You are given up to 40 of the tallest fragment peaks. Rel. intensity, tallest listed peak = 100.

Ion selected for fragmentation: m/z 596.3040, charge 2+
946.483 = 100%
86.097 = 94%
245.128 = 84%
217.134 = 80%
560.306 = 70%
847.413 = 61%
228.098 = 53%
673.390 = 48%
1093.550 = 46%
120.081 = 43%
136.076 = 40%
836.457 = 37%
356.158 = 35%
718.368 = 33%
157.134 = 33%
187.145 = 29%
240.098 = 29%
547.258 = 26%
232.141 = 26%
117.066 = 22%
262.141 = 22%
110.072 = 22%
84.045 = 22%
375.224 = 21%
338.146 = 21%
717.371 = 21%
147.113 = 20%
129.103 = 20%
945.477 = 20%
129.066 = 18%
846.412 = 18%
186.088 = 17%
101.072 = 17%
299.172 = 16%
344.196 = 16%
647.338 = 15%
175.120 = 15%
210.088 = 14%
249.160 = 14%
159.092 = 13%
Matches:
1. (+27.99)-AQQYIGQLDK (0.85)
Chemical formula: C52H82N14O18
Theoretical neutral mass: 1190.5932 Da
Precursor mass error: +0.2 ppm
Matched intensity: 42%
Backbone bonds with an ion: 7 of 9
Taxon: Sordaria macrospora
Measured neutral mass: 1190.593 Da
Order not fixed by the main ion series: A1-Q2, G6-Q7
Fragment matches:
y1: 147.113
y2: 262.141
y3: 375.224
y5: 560.306
y6: 673.390
y7: 836.457
b2: 228.098
b3: 356.158
y1-H2O: 129.103
b2-H2O: 210.088
b3-H2O: 338.146
internal GQ: 186.088
internal IGQ: 299.172
imm Q-NH3: 84.045
imm L/I: 86.097
imm Q: 101.072
imm Y: 136.076

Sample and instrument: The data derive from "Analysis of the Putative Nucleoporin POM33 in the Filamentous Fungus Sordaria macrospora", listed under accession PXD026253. Source organism: Sordaria macrospora. Recorded for this sample: material: mycelium; medium: biomalt maize medium (BMM), liquid; time: 3 days growth; extract: anti-TagRFP-T pulldown, in-gel tryptic digest. enzyme=trypsin. Instrument used: Q Exactive HF. Peaks come from MaxQuant's processed lists, in which most multiply charged fragments are given as 1+.